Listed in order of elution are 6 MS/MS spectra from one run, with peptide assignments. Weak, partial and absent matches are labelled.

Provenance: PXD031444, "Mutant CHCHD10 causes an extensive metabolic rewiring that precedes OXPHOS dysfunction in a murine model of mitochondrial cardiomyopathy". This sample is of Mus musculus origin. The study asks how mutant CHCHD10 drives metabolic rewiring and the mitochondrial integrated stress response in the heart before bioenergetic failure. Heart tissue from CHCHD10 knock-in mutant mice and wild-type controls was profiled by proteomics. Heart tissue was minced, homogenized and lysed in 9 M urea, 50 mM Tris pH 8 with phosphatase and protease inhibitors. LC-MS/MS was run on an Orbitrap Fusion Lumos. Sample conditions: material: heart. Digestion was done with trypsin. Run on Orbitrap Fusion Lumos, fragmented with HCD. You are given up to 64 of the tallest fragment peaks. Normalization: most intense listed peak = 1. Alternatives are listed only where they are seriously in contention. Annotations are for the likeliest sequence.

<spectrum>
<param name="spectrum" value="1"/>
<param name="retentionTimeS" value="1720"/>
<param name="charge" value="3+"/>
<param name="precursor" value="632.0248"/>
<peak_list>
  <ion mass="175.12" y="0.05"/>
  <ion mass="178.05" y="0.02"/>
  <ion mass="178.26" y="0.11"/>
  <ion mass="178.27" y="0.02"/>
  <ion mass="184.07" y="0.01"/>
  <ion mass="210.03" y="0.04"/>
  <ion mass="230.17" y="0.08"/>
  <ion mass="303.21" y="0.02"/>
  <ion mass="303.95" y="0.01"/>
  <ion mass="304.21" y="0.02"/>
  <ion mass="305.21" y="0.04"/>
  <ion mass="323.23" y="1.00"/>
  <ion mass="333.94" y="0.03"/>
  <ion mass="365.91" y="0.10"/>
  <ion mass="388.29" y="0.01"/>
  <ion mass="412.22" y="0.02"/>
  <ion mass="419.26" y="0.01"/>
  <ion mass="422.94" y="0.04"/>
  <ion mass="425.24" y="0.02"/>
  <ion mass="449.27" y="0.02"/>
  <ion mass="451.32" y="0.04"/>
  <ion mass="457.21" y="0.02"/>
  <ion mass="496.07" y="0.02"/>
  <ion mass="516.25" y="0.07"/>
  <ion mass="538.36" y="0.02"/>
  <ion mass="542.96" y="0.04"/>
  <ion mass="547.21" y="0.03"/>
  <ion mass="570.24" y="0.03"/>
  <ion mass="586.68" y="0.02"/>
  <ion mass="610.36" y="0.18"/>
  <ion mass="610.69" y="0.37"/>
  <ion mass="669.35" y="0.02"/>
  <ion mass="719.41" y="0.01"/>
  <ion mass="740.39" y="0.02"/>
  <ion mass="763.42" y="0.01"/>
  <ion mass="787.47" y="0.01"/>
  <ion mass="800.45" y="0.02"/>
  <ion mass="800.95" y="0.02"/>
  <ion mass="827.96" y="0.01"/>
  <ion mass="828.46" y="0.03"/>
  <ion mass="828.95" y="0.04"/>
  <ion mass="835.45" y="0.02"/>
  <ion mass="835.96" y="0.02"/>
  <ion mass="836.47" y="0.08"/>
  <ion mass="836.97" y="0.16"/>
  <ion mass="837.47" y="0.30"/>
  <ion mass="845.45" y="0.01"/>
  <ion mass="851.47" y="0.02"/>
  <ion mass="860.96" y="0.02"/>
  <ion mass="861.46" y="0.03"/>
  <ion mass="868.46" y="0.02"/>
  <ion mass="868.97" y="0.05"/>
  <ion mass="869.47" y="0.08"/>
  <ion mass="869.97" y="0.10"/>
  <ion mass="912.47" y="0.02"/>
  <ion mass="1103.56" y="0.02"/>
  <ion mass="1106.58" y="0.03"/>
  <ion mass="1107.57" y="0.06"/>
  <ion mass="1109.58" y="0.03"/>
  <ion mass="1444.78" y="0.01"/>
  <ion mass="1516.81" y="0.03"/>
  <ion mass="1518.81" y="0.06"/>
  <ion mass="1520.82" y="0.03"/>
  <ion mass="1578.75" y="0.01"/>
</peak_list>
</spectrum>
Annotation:
| m/z | ion |
|---|---|
| 175.12 | y1 |
| 304.21 | y2(2+) |
| 1444.78 | y10 |
| 449.27 | b2 |
| 669.35 | b4 |
| 740.39 | b5 |
| 912.47 | b7 |
| 851.47 | y4-NH3 |
| 610.36 | p-CH4SO(3+) |
| 305.21 | whole tag |
| 610.69 | p-CH4SO(3+) isotope |
Match: [TMTpro]-SGYGATALNM[Oxidation]K[TMTpro]R with an M+1 precursor 0.65
Measured neutral mass: 1893.053 Da (M+1 peak)

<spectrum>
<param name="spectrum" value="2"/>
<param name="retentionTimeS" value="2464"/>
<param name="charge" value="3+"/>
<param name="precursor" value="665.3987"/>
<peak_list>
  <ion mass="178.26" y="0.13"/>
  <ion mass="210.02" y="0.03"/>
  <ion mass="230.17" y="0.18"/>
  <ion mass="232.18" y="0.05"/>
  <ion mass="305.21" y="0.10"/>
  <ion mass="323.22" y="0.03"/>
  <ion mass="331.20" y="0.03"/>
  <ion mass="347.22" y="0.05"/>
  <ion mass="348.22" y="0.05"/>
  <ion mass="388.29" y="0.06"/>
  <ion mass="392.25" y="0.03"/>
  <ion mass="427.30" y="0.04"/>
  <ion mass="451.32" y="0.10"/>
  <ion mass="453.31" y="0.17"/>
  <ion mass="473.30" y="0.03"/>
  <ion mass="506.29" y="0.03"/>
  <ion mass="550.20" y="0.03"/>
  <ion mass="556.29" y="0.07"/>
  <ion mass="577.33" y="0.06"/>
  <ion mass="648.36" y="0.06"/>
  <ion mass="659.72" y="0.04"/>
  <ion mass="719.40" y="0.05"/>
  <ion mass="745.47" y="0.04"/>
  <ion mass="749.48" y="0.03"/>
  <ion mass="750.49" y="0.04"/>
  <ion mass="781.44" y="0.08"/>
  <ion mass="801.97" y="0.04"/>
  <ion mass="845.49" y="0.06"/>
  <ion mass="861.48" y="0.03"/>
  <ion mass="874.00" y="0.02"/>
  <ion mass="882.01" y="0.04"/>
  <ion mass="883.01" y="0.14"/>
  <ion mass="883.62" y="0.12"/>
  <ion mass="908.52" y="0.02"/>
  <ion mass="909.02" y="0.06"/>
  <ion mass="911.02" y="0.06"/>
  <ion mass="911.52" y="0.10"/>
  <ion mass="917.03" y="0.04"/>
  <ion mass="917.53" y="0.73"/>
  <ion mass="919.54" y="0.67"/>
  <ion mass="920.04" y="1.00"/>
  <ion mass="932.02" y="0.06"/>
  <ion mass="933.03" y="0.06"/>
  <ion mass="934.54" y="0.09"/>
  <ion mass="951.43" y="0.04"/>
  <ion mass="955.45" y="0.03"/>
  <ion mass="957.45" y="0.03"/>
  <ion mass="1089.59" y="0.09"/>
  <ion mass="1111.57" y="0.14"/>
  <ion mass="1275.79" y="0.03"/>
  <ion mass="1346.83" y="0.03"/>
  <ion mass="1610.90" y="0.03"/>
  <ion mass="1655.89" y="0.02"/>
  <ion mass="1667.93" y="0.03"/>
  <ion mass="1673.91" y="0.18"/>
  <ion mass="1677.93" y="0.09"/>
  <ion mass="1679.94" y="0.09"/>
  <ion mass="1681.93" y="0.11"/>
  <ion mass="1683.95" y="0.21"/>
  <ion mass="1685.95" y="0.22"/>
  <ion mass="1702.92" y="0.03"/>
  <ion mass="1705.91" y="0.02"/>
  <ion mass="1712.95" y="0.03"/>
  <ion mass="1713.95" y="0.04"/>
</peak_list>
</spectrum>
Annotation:
| m/z | ion |
|---|---|
| 451.32 | y1 |
| 883.62 | y2 |
| 1275.79 | y6 |
| 1346.83 | y7 |
| 801.97 | y10(2+) |
| 392.25 | b1 |
| 506.29 | b2 |
| 577.33 | b3 |
| 648.36 | b4 |
| 719.40 | b5 |
| 861.48 | b7 |
| 1111.57 | b9 |
| 659.72 | p-NH3(3+) |
| 305.21 | whole tag |
Match: [TMTpro]-SNAAAAALDK[TMTpro]K[TMTpro] with a sodium ion in place of a proton (+21.982 Da); the site is not settled 0.40
Measured neutral mass: 1993.174 Da

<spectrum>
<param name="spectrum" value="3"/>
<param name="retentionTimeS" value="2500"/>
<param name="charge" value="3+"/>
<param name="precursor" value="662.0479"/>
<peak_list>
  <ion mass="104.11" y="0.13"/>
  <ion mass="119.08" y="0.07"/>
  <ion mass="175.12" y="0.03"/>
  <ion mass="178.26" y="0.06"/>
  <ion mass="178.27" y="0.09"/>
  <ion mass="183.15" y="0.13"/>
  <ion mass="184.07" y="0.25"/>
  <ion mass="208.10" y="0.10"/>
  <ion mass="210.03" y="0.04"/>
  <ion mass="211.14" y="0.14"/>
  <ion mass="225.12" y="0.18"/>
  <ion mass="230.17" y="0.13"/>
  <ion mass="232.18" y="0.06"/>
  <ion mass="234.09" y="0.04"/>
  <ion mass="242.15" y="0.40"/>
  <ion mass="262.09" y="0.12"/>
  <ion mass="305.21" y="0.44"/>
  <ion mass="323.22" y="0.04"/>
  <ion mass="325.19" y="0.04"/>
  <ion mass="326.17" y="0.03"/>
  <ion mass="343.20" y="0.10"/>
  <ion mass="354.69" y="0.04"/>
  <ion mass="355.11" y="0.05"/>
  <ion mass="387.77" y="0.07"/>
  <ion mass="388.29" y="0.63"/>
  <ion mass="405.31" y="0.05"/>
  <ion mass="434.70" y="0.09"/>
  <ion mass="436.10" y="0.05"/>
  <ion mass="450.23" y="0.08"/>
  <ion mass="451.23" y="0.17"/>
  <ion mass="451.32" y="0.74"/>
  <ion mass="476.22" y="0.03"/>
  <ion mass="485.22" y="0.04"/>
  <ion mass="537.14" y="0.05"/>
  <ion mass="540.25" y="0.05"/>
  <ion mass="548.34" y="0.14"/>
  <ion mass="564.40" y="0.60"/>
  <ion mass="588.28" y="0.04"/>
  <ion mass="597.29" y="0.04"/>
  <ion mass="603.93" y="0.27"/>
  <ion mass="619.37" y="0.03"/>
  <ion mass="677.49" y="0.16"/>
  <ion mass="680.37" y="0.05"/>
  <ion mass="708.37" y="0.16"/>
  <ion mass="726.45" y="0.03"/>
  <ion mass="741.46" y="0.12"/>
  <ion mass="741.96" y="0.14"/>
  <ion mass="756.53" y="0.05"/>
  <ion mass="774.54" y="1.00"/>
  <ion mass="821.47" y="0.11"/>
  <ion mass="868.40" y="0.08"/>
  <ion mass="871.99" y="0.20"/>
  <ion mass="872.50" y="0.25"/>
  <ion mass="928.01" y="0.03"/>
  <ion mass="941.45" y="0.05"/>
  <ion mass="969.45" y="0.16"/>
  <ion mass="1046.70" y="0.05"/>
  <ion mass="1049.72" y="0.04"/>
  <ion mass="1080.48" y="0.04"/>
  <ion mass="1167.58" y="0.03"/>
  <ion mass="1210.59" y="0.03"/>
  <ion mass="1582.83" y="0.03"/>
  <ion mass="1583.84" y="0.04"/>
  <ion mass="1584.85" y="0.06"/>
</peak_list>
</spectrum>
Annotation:
| m/z | ion |
|---|---|
| 451.32 | y1 |
| 564.40 | y2 |
| 677.49 | y3 |
| 774.54 | y4 |
| 387.77 | y4(2+) |
| 603.93 | y5(2+) |
| 741.46 | y7(2+) |
| 821.47 | y8(2+) |
| 871.99 | y9(2+) |
| 242.15 | b2 |
| 343.20 | b3 |
| 1210.59 | b7 |
| 756.53 | y4-H2O |
| 225.12 | b2-NH3 |
| 325.19 | b3-H2O |
| 326.17 | b3-NH3 |
| 183.15 | int. PL-CO |
| 211.14 | int. PL |
| 234.09 | int. TC[Carbamidomethyl]-CO |
| 262.09 | int. TC[Carbamidomethyl] |
| 436.10 | int. C[Carbamidomethyl]C[Carbamidomethyl]D |
| 537.14 | int. TC[Carbamidomethyl]C[Carbamidomethyl]D |
| 548.34 | int. DK[TMTpro] |
| 708.37 | int. C[Carbamidomethyl]DK[TMTpro] |
| 868.40 | int. C[Carbamidomethyl]C[Carbamidomethyl]DK[TMTpro] |
| 305.21 | whole tag |
| 741.96 | y7(2+) isotope |
| 872.50 | y9(2+) isotope |
Match: LQTC[Carbamidomethyl]C[Carbamidomethyl]DK[TMTpro]PLLK[TMTpro] 0.99
Molecular formula: C74[13C]14H152N18[15N]4O24S2 | Precursor error: +3.8 ppm | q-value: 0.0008 | Protein match: Albumin (Alb, P07724) | Measured neutral mass: 1983.122 Da

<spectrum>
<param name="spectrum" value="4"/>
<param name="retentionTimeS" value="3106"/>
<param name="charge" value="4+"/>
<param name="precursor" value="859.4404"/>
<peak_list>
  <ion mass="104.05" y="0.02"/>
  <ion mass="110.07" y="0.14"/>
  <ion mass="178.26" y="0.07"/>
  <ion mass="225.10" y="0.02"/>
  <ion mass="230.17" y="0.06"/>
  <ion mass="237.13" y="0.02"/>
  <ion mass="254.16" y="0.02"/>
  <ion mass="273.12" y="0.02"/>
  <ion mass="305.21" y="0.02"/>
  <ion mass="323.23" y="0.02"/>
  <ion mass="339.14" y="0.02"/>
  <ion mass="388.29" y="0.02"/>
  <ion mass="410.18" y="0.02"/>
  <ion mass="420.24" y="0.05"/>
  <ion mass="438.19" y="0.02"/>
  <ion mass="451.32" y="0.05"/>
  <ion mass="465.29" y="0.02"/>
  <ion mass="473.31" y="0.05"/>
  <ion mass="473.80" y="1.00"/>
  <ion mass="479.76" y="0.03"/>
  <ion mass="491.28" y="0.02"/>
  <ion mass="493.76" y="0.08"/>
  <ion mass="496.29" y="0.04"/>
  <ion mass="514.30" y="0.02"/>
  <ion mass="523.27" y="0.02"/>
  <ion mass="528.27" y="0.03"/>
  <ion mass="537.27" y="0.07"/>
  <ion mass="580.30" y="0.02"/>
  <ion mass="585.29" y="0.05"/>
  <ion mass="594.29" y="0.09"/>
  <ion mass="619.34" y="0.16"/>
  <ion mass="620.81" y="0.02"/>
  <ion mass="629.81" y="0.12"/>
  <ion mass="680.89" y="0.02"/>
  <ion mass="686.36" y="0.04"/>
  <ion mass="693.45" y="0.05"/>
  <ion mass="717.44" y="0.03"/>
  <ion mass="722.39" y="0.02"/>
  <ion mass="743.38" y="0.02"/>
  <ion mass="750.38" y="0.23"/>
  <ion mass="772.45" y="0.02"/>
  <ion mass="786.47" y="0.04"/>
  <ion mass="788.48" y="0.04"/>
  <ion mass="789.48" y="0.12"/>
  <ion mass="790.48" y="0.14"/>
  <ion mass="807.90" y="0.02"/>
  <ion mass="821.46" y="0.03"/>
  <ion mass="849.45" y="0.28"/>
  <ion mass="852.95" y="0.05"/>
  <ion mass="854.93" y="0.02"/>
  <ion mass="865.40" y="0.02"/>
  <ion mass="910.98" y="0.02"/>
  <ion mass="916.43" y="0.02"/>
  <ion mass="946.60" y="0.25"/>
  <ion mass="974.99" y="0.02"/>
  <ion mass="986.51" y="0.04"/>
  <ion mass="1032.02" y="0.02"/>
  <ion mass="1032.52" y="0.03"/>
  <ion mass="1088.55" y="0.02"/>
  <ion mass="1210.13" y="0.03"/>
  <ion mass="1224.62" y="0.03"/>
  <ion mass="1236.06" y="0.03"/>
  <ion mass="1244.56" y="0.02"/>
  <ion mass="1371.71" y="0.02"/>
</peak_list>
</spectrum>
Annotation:
| m/z | ion |
|---|---|
| 451.32 | y1 |
| 693.45 | y3 |
| 946.60 | y5 |
| 473.80 | y5(2+) |
| 680.89 | y9(2+) |
| 852.95 | y12(2+) |
| 974.99 | y14(2+) |
| 1032.02 | y15(2+) |
| 1088.55 | y16(2+) |
| 1224.62 | y19(2+) |
| 420.24 | b1 |
| 491.28 | b2 |
| 619.34 | b3 |
| 750.38 | b4 |
| 849.45 | b5 |
| 986.51 | b6 |
| 493.76 | b6(2+) |
| 537.27 | b7(2+) |
| 594.29 | b8(2+) |
| 629.81 | b9(2+) |
| 1371.71 | b10 |
| 686.36 | b10(2+) |
| 743.38 | b11(2+) |
| 807.90 | b12(2+) |
| 865.40 | b13(2+) |
| 1244.56 | b20(2+) |
| 465.29 | y5-NH3(2+) |
| 528.27 | b7-H2O(2+) |
| 585.29 | b8-H2O(2+) |
| 620.81 | b9-H2O(2+) |
| 1236.06 | b20-NH3(2+) |
| 722.39 | a4 |
| 821.46 | a5 |
| 854.93 | p-NH3(4+) |
| 225.10 | int. HS |
| 237.13 | int. VH |
| 254.16 | int. PR |
| 273.12 | int. SNA |
| 339.14 | int. HSN |
| 410.18 | int. HSNA |
| 496.29 | int. PRLE |
| 104.05 | imm(M) |
| 110.07 | imm(H) |
| 305.21 | whole tag |
| 1032.52 | y15(2+) isotope |
Match: [TMTpro]-DAQMVHSNALNEDTQDELGDPRLEK[TMTpro] with an M+1 precursor 0.99
Molecular formula: C131[13C]14H235N37[15N]4O52S | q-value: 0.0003 | Protein match: Alpha-2-macroglobulin receptor-associated protein (Lrpap1, P55302) | Measured neutral mass: 3433.732 Da (M+1 peak)

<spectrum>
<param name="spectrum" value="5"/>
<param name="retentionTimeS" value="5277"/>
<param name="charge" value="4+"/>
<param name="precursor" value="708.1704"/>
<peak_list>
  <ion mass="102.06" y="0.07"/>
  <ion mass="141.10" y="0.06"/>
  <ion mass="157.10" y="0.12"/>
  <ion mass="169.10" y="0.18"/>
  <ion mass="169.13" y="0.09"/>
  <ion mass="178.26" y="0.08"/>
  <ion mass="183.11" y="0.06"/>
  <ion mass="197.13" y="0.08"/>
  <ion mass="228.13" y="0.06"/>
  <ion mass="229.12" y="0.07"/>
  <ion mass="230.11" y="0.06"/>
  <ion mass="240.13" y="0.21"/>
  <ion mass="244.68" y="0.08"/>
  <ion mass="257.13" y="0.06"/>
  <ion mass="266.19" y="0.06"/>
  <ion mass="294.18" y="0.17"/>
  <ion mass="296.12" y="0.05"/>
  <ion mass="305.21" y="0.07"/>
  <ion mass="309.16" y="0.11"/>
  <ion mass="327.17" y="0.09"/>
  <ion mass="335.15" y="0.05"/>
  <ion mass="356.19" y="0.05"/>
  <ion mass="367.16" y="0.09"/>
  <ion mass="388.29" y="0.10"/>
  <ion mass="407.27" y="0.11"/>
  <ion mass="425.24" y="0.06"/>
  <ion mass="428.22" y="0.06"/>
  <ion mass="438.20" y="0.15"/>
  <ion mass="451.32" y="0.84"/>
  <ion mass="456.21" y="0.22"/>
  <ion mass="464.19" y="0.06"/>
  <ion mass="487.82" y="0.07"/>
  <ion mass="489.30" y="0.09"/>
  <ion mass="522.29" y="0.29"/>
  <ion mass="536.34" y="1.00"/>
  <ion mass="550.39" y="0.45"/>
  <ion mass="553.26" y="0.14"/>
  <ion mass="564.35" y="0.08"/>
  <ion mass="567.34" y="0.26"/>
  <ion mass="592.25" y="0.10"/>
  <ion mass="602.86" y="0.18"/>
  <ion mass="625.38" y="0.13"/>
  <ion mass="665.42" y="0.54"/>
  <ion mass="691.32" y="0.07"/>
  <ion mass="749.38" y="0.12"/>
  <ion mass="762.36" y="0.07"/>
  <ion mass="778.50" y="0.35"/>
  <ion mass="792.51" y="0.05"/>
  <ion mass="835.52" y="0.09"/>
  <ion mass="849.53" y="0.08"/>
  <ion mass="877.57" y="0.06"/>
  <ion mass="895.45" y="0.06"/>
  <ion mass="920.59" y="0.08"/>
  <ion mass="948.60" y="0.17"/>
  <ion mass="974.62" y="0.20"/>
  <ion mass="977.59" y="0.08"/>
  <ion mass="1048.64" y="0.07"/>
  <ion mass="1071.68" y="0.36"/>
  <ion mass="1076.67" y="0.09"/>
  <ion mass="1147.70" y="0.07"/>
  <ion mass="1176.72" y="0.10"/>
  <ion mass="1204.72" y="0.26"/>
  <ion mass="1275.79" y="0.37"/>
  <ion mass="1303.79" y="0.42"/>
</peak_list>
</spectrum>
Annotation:
| m/z | ion |
|---|---|
| 451.32 | y1 |
| 550.39 | y2 |
| 665.42 | y3 |
| 778.50 | y4 |
| 877.57 | y5 |
| 974.62 | y6 |
| 487.82 | y6(2+) |
| 1071.68 | y7 |
| 536.34 | y7(2+) |
| 157.10 | b2 |
| 228.13 | b3 |
| 356.19 | b5 |
| 625.38 | b7 |
| 835.52 | b9 |
| 948.60 | b10 |
| 1076.67 | b11 |
| 567.34 | b12(2+) |
| 1204.72 | b13 |
| 602.86 | b13(2+) |
| 1303.79 | b14 |
| 1176.72 | a13 |
| 1275.79 | a14 |
| 141.10 | int. PA-CO |
| 169.10 | int. PA |
| 169.13 | int. VP-CO |
| 197.13 | int. VP |
| 229.12 | int. LD |
| 230.11 | int. AAS |
| 240.13 | int. PAA |
| 257.13 | int. QGA |
| 294.18 | int. PPV |
| 327.17 | int. PAAS |
| 407.27 | int. PPVL |
| 425.24 | int. PVLD |
| 456.21 | int. PAASE |
| 522.29 | int. PPVLD |
| 553.26 | int. PAASEP |
| 102.06 | imm(E) |
| 305.21 | whole tag |
Match: GVAGALRPLLQGAVPAASEPPVLDVK[TMTpro] 0.99
Molecular formula: C122[13C]7H218N32[15N]2O36 | Precursor error: +2.7 ppm | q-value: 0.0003 | Protein match: Cytochrome b-c1 complex subunit Rieske, mitochondrial (Uqcrfs1, Q9CR68) | Measured neutral mass: 2828.652 Da

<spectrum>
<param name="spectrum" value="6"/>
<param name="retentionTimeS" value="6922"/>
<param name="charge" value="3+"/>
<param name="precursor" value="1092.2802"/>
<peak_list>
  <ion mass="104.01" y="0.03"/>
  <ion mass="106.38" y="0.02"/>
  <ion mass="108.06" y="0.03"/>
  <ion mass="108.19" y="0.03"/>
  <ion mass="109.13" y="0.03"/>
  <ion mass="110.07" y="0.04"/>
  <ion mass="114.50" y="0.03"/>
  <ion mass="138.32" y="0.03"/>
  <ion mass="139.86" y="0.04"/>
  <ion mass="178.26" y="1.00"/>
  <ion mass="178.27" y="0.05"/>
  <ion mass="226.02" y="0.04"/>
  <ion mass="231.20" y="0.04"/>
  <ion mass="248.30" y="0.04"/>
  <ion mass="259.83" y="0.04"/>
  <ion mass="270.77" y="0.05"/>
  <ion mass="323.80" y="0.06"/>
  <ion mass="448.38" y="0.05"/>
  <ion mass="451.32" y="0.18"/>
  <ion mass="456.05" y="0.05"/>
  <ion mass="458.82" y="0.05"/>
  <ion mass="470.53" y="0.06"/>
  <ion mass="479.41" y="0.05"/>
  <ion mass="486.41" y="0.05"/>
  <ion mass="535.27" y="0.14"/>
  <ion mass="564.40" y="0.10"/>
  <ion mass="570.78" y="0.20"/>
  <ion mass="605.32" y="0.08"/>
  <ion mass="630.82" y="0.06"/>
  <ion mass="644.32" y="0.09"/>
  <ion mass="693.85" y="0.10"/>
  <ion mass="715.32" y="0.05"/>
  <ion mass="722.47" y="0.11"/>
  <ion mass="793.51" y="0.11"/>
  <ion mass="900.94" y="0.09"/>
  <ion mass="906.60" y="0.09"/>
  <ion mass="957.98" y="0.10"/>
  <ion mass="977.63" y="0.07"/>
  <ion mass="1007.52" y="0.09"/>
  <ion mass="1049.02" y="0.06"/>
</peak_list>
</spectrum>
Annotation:
| m/z | ion |
|---|---|
| 451.32 | y1 |
| 564.40 | y2 |
| 722.47 | y4 |
| 793.51 | y5 |
| 906.60 | y6 |
| 977.63 | y7 |
| 605.32 | b3 |
| 535.27 | b7(2+) |
| 570.78 | b8(2+) |
| 644.32 | b9(2+) |
| 693.85 | b10(2+) |
| 900.94 | b14(2+) |
| 1049.02 | b17-NH3(2+) |
| 110.07 | imm(H) |
Match: [TMTpro]-DANPETHAFVTSPEIVTALAIAGTLK[TMTpro] 0.90
Molecular formula: C135[13C]14H242N32[15N]4O45 | Precursor error: +2.5 ppm | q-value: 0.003 | Protein match: Aconitate hydratase, mitochondrial (Aco2, Q99KI0) | Measured neutral mass: 3273.819 Da